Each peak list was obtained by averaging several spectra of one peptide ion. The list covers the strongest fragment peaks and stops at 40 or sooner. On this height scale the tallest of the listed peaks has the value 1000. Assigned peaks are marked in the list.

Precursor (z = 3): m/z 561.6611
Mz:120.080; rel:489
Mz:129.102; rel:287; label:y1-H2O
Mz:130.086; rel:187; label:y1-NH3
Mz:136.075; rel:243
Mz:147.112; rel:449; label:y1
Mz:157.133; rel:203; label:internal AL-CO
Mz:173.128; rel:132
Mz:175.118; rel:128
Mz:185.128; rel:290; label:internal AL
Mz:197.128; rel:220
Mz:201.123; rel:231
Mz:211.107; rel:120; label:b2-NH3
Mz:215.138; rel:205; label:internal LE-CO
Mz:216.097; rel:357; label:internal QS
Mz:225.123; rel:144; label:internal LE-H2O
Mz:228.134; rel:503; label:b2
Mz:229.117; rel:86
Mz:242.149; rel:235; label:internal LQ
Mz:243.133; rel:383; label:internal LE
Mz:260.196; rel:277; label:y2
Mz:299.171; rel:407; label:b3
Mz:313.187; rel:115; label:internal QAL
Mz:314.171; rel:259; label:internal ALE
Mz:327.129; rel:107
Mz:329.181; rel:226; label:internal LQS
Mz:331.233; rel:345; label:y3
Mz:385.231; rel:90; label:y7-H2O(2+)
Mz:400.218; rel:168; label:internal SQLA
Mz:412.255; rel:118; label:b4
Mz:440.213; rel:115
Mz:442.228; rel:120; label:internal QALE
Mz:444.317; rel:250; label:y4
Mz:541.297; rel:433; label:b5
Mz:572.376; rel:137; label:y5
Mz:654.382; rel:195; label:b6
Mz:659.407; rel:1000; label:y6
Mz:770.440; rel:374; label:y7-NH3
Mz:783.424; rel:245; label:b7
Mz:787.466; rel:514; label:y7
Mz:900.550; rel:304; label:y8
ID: VQALEIELQSQLALK (99%)
Chemical formula: C75H131N19O24 | Calculated monoisotopic mass: 1681.9614 Da | Intensity explained: 84% | Order not fixed by the main ion series: V1-Q2

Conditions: Species sampled: Homo sapiens. MS/MS fragmentation: HCD.